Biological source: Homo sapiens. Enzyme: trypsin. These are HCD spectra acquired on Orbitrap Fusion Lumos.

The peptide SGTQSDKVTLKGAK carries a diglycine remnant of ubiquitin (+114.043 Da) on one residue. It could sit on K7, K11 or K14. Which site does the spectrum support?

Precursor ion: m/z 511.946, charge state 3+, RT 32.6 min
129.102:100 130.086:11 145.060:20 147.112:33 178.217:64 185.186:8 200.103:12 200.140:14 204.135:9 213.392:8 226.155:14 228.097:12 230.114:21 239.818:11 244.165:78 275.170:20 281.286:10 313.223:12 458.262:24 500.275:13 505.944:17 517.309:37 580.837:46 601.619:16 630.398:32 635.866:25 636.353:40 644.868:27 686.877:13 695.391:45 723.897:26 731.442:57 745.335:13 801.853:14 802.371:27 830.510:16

A fit to y1 at 147.112 and y3 at 275.170 is obtained with K11 and not with K14. The signal assigned to y4 at 517.309, y5 at 630.398 and y6 at 731.442 is compatible with K11 and not with K7. The residue carrying it is K11: SGTQSDKVTLK[+114.0429]GAK.

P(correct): 99%
Identified fragments:
147.112	y1
275.170	y3
517.309	y4
630.398	y5
731.442	y6
830.510	y7
580.837	y10^2
644.868	y11^2
695.391	y12^2
723.897	y13^2
145.060	b2
129.102	y1-H2O
130.086	y1-NH3
200.140	y2-H2O
500.275	y4-NH3
635.866	y11-H2O^2
636.353	y11-NH3^2
686.877	y12-NH3^2
228.097	b3-H2O
505.944	parent-H2O^3
230.114	int TQ